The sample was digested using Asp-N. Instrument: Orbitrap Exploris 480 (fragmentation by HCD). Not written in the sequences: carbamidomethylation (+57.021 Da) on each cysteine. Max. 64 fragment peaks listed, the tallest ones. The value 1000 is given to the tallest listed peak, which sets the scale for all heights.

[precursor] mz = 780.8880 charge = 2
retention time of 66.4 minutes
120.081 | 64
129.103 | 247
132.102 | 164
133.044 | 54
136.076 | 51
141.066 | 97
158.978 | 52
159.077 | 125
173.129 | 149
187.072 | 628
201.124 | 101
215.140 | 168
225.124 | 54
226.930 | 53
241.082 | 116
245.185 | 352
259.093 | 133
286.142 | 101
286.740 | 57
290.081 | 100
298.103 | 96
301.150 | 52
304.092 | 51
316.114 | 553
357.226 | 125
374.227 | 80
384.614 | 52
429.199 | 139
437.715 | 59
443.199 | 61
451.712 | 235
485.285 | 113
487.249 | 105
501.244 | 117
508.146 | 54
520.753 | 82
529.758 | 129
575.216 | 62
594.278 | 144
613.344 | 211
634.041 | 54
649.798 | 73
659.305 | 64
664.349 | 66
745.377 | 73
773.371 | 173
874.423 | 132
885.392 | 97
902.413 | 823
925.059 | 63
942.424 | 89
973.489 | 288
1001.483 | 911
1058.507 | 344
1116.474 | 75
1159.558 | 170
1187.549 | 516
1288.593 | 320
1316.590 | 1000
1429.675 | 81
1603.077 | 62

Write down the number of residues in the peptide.
13 residues.

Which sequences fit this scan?
SIRQQCEVGEELI, 0.99

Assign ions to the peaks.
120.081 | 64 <unassigned>
129.103 | 247 <unassigned>
132.102 | 164 <y1+>
133.044 | 54 <immonium C(cam)>
136.076 | 51 <unassigned>
141.066 | 97 <unassigned>
158.978 | 52 <unassigned>
159.077 | 125 <internal GE-CO>
173.129 | 149 <a2+>
187.072 | 628 <internal GE>
201.124 | 101 <b2+>
215.140 | 168 <unassigned>
225.124 | 54 <unassigned>
226.930 | 53 <unassigned>
241.082 | 116 <internal EE-H2O>
245.185 | 352 <y2+>
259.093 | 133 <internal EE>
286.142 | 101 <internal EVG>
286.740 | 57 <unassigned>
290.081 | 100 <internal CE>
298.103 | 96 <internal GEE-H2O>
301.150 | 52 <unassigned>
304.092 | 51 <unassigned>
316.114 | 553 <internal GEE>
357.226 | 125 <b3+>
374.227 | 80 <y3+>
384.614 | 52 <unassigned>
429.199 | 139 <internal GEEL>
437.715 | 59 <unassigned>
443.199 | 61 <b7-NH3++>
451.712 | 235 <b7++>
485.285 | 113 <b4+>
487.249 | 105 <unassigned>
501.244 | 117 <b8++>
508.146 | 54 <unassigned>
520.753 | 82 <b9-H2O++>
529.758 | 129 <b9++>
575.216 | 62 <unassigned>
594.278 | 144 <b10++>
613.344 | 211 <b5+>
634.041 | 54 <unassigned>
649.798 | 73 <b11-H2O++>
659.305 | 64 <unassigned>
664.349 | 66 <unassigned>
745.377 | 73 <a6+>
773.371 | 173 <b6+>
874.423 | 132 <a7+>
885.392 | 97 <b7-NH3+>
902.413 | 823 <b7+>
925.059 | 63 <unassigned>
942.424 | 89 <unassigned>
973.489 | 288 <a8+>
1001.483 | 911 <b8+>
1058.507 | 344 <b9+>
1116.474 | 75 <unassigned>
1159.558 | 170 <a10+>
1187.549 | 516 <b10+>
1288.593 | 320 <a11+>
1316.590 | 1000 <b11+>
1429.675 | 81 <b12+>
1603.077 | 62 <unassigned>

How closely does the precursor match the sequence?
Calculated m/z: 780.8880; error: +0.1 ppm.

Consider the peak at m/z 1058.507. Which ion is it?
Assignment for m/z 1058.507: b9+, i.e. the first 9 residues (SIRQQCEVG), charge 1+.